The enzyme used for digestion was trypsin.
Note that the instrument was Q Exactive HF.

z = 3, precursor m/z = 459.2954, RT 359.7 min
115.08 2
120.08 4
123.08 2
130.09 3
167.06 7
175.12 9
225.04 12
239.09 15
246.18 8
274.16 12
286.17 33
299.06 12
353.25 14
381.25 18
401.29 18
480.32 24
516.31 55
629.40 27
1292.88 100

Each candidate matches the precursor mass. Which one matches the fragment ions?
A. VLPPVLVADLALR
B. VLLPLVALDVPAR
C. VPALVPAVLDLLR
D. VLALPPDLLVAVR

Best fit: C
Count the b and y ions that match: 1 for A, 1 for B, 6 for C and 1 for D.

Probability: 99%
Assigned peaks: 175.12 y1, 401.29 y3, 516.31 y4, 629.40 y5, 381.25 b4, 480.32 b5, 353.25 a4